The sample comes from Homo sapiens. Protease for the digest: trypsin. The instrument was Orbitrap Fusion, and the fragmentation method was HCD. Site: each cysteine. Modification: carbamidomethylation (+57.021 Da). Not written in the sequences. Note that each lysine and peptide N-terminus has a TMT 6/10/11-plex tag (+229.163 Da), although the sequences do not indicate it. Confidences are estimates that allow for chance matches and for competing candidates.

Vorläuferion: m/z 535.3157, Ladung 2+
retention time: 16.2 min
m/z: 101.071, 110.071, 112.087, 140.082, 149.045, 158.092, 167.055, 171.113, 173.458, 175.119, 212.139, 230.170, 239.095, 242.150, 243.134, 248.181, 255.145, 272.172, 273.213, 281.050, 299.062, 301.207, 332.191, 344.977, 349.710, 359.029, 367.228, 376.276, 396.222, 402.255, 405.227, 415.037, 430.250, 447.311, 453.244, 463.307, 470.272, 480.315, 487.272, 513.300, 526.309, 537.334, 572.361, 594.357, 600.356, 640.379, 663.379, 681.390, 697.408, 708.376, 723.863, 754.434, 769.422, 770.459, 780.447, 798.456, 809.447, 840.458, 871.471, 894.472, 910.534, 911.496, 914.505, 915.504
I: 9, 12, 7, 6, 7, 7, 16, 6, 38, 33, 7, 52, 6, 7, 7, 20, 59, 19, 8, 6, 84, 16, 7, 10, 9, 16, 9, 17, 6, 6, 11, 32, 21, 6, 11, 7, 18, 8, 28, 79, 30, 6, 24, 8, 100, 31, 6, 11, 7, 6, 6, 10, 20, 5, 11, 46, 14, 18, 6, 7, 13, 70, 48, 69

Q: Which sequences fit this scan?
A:
* AEGIPTPR	99%

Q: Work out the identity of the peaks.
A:
112.09 → immonium R-17
158.09 → y1-17
175.12 → y1
230.17 → cleaved tag
255.15 → y2-17
272.17 → y2
273.21 → a1
301.21 → b1
402.26 → a2
430.25 → b2
453.24 → y4-17
470.27 → y4
487.27 → b3
526.31 → p-18^2+
572.36 → a4
600.36 → b4
640.38 → y6
697.41 → b5
769.42 → y7
770.46 → a6
780.45 → b6-18
798.46 → b6

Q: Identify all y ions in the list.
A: y1, y2, y4, y6 and y7.

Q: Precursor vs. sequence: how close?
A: The mass error is +3.5 ppm, as the calculated m/z is 535.3138.

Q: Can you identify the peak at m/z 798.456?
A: The ion at m/z 798.456 is b6, corresponding to the first 6 residues (AEGIPT), charge 1+.

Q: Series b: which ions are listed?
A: b1, b2, b3, b4, b5 and b6.